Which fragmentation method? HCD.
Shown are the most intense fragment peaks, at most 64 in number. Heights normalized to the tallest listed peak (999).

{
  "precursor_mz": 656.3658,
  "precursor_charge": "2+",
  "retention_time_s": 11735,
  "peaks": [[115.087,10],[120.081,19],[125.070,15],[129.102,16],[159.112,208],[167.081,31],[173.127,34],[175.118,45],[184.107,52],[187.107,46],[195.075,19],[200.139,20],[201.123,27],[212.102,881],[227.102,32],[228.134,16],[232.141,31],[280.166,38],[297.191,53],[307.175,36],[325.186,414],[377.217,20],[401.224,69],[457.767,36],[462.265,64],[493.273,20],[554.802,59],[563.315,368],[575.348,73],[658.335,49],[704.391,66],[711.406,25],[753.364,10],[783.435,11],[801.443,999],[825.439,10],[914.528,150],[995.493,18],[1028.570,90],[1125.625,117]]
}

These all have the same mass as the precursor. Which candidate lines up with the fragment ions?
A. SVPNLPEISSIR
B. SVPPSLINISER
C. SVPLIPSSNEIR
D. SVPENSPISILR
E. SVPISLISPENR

A, SVPNLPEISSIR. Match counts for b and y ions: 12 for A, 5 for B, 5 for C, 5 for D and 5 for E.

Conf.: 99%
Assignments: 175.118 y1; 462.265 y4; 575.348 y5; 704.391 y6; 801.443 y7; 401.224 y7²⁺; 914.528 y8; 457.767 y8²⁺; 1028.570 y9; 1125.625 y10; 563.315 y10²⁺; 187.107 b2; 783.435 y7-H2O; 554.802 y10-NH3²⁺; 493.273 b5-H2O; 159.112 a2; 173.127 int IS-CO; 184.107 int PN-CO; 200.139 int NL-CO; 201.123 int IS; 212.102 int PN; 227.102 int PE; 228.134 int NL; 325.186 int PNL